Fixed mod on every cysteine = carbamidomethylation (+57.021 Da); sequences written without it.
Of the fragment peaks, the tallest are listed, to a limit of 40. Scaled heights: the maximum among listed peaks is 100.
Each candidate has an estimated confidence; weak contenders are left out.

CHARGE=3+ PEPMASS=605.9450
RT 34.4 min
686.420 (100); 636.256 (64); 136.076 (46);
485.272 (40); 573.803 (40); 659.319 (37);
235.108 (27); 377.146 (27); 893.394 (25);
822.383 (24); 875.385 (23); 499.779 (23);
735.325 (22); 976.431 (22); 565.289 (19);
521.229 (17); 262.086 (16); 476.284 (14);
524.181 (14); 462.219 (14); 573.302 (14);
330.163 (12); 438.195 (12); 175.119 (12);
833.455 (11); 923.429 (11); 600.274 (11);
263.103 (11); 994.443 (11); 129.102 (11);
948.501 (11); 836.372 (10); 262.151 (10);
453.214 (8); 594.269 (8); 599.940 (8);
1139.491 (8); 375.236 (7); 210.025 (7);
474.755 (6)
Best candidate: [+43.0058]-KGADIMYTGTVDCWR
P(correct): 99%
Other candidates: none close
Mods: carbamylation on the N-terminus
Elemental formula: C77H118N22O25S2
Calculated monoisotopic mass: 1814.8080 Da
Precursor mass error: +2.8 ppm
Stretches of unproven order: K1-M6, C13-W14
Peak identities:
686.420 (100) [unknown]; 636.256 (64) [y4]; 136.076 (46) [imm. Y];
485.272 (40) [unknown]; 573.803 (40) [unknown]; 659.319 (37) [b6];
235.108 (27) [unknown]; 377.146 (27) [unknown]; 893.394 (25) [y7];
822.383 (24) [b7]; 875.385 (23) [y7-H2O]; 499.779 (23) [unknown];
735.325 (22) [y5]; 976.431 (22) [y8-H2O]; 565.289 (19) [unknown];
521.229 (17) [y3]; 262.086 (16) [unknown]; 476.284 (14) [unknown];
524.181 (14) [unknown]; 462.219 (14) [b8++]; 573.302 (14) [unknown];
330.163 (12) [b6++]; 438.195 (12) [y7-H2O++]; 175.119 (12) [y1];
833.455 (11) [unknown]; 923.429 (11) [b8]; 600.274 (11) [precursor-NH3+++];
263.103 (11) [unknown]; 994.443 (11) [y8]; 129.102 (11) [unknown];
948.501 (11) [unknown]; 836.372 (10) [y6]; 262.151 (10) [unknown];
453.214 (8) [b8-H2O++]; 594.269 (8) [unknown]; 599.940 (8) [precursor-H2O+++];
1139.491 (8) [y9-H2O]; 375.236 (7) [unknown]; 210.025 (7) [unknown];
474.755 (6) [unknown]

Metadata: Sampled organism(s): Homo sapiens. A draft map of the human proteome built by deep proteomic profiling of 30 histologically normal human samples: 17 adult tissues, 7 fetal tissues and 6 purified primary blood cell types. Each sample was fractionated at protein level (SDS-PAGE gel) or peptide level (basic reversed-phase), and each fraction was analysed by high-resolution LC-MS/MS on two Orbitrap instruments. The sample: clinical group: histologically normal; time: adult; material: heart; extract: SDS-PAGE gel protein fractionation; method: gel fractionation, LTQ Orbitrap Velos; fraction: 15. The digesting enzyme was trypsin. Peptide fragmentation: HCD.